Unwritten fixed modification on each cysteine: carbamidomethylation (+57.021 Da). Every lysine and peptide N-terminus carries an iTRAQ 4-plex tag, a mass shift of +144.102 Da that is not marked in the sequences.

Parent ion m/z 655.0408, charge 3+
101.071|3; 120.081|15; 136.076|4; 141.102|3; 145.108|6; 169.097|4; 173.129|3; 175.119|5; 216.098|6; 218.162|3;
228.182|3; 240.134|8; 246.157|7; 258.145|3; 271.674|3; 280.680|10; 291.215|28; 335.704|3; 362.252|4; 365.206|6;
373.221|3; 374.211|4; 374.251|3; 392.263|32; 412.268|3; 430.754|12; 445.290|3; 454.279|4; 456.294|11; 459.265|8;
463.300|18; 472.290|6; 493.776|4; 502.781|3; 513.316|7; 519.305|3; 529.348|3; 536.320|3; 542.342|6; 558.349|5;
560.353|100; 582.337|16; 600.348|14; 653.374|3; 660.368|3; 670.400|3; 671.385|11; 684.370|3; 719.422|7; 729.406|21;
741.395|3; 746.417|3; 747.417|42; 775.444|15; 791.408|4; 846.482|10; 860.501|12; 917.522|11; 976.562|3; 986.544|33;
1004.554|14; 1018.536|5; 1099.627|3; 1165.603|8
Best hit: TPIGSFLGSLASQPATK
ID confidence: near certain
Next best: nothing close
Modified residues: only the fixed ones
Molecular formula: C83[13C]6H147N21[15N]2O26
Theoretical neutral mass: 1962.1030 Da
Mass error: -1.2 ppm
Share of listed intensity explained: 81%
Backbone bonds with an ion: 14 of 16
Protein: Acetyl-CoA acetyltransferase, mitochondrial (Acat1, Q8QZT1)
Assignments: 560.353 (y4), 747.417 (b6), 986.544 (b9-H2O), 392.263 (y2), 291.215 (y1), 729.406 (b6-H2O), 463.300 (y3), 582.337 (b5-H2O), 120.081 (Imm-F), 775.444 (y6), 600.348 (b5), 1004.554 (b9), 860.501 (b7), 671.385 (y5-NH3), 917.522 (b8), 456.294 (b3), 280.680 (y4(2+)), 846.482 (y7), 240.134 (internal IGS-H2O), 246.157 (b1), 513.316 (b4), 719.422 (a6), 542.342 (y4-H2O), 145.108 (cleaved tag), 216.098 (internal SQ), 169.097 (internal PA), 670.400 (y5-H2O), 335.704 (y5-H2O(2+)), 374.251 (y2-H2O), 101.071 (Imm-Q), 1099.627 (b10-H2O), 976.562 (a9), 141.102 (internal PA-CO), 218.162 (a1), 258.145 (internal IGS), 271.674 (y4-H2O(2+)), 445.290 (y3-H2O)

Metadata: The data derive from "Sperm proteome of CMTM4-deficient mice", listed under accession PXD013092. The sample material stems from Mus musculus. Sample details: material: sperm; itraq mix: Cmtm4 knockout and wild type. The digestion used trypsin. Source instrument: Q Exactive.